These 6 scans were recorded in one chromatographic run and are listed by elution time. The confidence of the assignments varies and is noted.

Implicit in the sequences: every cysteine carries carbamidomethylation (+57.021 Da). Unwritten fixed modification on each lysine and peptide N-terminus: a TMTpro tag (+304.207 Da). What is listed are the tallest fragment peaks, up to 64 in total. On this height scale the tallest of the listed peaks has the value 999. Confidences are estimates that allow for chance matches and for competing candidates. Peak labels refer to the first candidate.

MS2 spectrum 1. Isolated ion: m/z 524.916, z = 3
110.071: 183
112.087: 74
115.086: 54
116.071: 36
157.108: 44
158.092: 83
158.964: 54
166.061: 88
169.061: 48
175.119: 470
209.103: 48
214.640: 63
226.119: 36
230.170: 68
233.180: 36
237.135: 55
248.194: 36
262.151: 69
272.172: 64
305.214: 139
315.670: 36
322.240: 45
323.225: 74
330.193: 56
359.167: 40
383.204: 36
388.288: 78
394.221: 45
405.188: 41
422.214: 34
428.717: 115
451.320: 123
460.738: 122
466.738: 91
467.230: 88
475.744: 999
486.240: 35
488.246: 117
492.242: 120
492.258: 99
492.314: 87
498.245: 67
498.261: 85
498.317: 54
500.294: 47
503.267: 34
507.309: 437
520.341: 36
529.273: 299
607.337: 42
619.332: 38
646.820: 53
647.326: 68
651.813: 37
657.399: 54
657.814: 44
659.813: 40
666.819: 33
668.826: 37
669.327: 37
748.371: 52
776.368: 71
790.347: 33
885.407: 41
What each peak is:
y(1)	175.119
y(4)	488.246
b(4)	885.407
y(1)-H2O	157.108
y(1)-NH3	158.092
b(3)-H3PO4++	330.193
b(4)-H3PO4++	394.221
precursor-H3PO4+++	492.258
imm. R-NH3	112.087
intact tag	305.214
Likeliest peptide: ERS[Phospho]QAEPSER (80%); ERSQAEPS[Phospho]ER (10%)
The doubt is over which residue is modified.

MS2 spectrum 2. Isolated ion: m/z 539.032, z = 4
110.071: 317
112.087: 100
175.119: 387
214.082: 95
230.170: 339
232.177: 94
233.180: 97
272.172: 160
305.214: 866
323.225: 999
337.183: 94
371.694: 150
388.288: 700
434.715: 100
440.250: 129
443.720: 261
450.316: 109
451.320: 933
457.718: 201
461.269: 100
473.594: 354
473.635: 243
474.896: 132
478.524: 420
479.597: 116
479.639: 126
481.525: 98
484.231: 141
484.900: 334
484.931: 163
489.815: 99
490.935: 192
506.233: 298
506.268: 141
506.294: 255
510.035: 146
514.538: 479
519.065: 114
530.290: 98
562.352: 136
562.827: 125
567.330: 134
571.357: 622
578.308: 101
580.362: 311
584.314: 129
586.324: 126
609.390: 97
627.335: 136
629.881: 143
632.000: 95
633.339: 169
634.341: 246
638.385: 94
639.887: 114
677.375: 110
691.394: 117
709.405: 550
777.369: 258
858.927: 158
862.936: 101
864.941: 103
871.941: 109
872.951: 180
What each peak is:
y(1)	451.320
y(2)	580.362
y(3)	709.405
y(4)++	571.357
y(5)++	639.887
y(2)-H2O	562.352
y(3)-H2O	691.394
b(6)-H3PO4	777.369
b(7)-H3PO4++	457.718
precursor-H3PO4++++	514.538
imm. H	110.071
intact tag	305.214
Likeliest peptide: SGSGS[Phospho]DHKEEK (40%); S[Phospho]GSGSDHKEEK (35%); SGS[Phospho]GSDHKEEK (25%)
The doubt is over which residue is modified.

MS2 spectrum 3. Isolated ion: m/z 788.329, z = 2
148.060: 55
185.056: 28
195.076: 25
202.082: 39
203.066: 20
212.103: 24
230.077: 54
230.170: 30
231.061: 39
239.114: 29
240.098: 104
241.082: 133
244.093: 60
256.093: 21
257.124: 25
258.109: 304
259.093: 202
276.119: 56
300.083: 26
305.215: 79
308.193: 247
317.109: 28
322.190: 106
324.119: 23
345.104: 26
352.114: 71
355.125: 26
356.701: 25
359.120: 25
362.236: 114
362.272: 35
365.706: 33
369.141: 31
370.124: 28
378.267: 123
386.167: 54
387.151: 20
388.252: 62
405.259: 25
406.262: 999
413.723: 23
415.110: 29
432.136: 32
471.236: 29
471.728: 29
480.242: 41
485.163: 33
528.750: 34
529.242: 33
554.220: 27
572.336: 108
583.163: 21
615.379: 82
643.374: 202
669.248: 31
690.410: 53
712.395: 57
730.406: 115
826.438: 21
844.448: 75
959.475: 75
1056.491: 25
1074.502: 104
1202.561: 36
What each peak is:
y(1)	148.060
y(2)	276.119
b(1)	406.262
y(2)-H2O	258.109
y(2)-NH3	259.093
y(3)-H2O	386.167
y(3)-NH3	387.151
b(3)-H3PO4	572.336
b(4)-H3PO4	643.374
b(5)-H3PO4	730.406
b(6)-H3PO4	844.448
b(7)-H3PO4	959.475
b(8)-H3PO4	1074.502
b(9)-H3PO4	1202.561
a(1)	378.267
int SN	202.082
int DD-CO	203.066
int ND	230.077
int DD	231.061
int DQ	244.093
int QQ	257.124
int SND	317.109
int NDD	345.104
int DDQ	359.120
int SNDD	432.136
intact tag	305.215
Likeliest peptide: TPS[Phospho]ASNDDQQE (95%)
PTMs: phosphorylation on S3 | Formula: C53[13C]7H96N15[15N]2O30P | Residues the ladder does not order: P2-Q9

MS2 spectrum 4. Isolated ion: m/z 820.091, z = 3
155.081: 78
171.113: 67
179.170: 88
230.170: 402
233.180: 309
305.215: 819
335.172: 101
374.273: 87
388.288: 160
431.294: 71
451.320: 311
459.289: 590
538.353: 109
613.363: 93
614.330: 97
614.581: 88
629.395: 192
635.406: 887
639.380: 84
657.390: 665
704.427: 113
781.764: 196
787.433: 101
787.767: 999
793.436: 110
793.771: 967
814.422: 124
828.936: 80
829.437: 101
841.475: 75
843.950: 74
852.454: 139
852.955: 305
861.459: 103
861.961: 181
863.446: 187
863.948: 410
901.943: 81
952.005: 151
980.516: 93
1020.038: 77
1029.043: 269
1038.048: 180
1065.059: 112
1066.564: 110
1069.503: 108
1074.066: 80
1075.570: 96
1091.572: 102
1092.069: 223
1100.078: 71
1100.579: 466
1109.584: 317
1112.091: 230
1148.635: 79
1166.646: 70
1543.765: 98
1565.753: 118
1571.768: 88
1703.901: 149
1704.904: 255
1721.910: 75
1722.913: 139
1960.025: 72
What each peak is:
y(1)	451.320
y(2)	538.353
y(3)	635.406
b(2)	459.289
b(4)	657.390
b(6)	841.475
b(15)++	828.936
y(4)-H3PO4	704.427
y(9)-H3PO4	1148.635
y(15)-H3PO4	1703.901
y(15)-H3PO4++	852.454
b(4)-H2O	639.380
b(16)-H3PO4++	863.446
a(1)	374.273
a(2)	431.294
a(4)	629.395
precursor-H3PO4+++	787.433
precursor-NH3+++	814.422
intact tag	305.215
b(15)++ isotope	829.437
y(15)-H3PO4 isotope	1704.904
Likeliest peptide: PGPTPSGTNVGSSGRS[Phospho]PSK (70%); PGPTPSGT[Phospho]NVGSSGRSPSK (15%)
The doubt is over which residue is modified.

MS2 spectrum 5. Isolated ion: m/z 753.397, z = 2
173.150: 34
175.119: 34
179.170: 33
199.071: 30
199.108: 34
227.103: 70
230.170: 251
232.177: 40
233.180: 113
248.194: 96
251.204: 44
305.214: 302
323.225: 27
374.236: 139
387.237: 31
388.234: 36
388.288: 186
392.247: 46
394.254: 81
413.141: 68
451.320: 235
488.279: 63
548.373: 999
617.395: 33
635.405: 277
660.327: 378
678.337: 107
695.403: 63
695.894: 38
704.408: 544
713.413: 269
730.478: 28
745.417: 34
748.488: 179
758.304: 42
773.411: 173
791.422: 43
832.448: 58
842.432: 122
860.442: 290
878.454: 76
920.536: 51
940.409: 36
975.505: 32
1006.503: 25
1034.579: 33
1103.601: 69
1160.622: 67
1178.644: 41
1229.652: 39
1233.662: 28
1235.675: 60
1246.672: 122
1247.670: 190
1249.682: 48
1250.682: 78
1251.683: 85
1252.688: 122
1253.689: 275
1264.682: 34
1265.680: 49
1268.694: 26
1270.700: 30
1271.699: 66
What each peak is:
y(1)	451.320
y(2)	548.373
y(3)	635.405
y(4)	748.488
y(6)	920.536
y(7)	1034.579
b(4)	758.304
y(3)-H2O	617.395
y(4)-H2O	730.478
b(2)-H3PO4	488.279
b(4)-H3PO4	660.327
b(5)-H3PO4	773.411
b(6)-H3PO4	860.442
b(6)-H2O	940.409
precursor-H3PO4++	704.408
intact tag	305.214
Likeliest peptide: S[Phospho]NGDLSPK (99%)
PTMs: phosphorylation on S1 | Formula: C49[13C]14H107N12[15N]4O23P | Residues the ladder does not order: G3-D4

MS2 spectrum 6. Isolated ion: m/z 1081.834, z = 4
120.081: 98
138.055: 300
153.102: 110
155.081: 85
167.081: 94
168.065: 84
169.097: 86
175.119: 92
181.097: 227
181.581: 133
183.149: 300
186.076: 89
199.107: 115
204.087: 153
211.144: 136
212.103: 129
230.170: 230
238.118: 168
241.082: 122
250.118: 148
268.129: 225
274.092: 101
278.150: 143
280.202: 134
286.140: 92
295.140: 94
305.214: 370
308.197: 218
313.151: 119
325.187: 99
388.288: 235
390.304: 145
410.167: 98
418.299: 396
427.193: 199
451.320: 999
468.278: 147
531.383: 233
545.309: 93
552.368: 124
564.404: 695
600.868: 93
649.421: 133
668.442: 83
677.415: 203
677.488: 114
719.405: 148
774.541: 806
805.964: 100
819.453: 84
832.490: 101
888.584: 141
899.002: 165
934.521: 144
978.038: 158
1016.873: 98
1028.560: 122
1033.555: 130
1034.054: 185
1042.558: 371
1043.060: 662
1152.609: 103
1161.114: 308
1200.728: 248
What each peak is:
y(1)	451.320
y(2)	564.404
y(3)	677.488
y(4)	774.541
y(5)	888.584
y(8)	1200.728
y(8)++	600.868
b(1)	418.299
b(2)	531.383
b(3)	668.442
b(11)++	805.964
b(12)++	899.002
b(13)++	934.521
b(14)++	978.038
b(15)++	1042.558
b(15)-H2O++	1033.555
b(15)-NH3++	1034.054
b(18)-H3PO4++	1161.114
a(1)	390.304
int PG	155.081
int PT-H2O	181.097
int PL-CO	183.149
int PT	199.107
int PL	211.144
int NP	212.103
int PTS-H2O	268.129
int PTS	286.140
int PSQ-H2O	295.140
int PPL	308.197
int PSQ	313.151
int NPI	325.187
int PSQN	427.193
intact tag	305.214
b(15)++ isotope	1043.060
Likeliest peptide: LIHTLDDRTQLWASEPGT[Phospho]PPLPTSLPSQNPILK (80%)

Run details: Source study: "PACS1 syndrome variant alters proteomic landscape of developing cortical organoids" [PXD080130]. The sample originates from Homo sapiens. Recorded for this sample: material: cortical organoids. The sample was digested using trypsin. Acquisition: HCD on Orbitrap Fusion Lumos.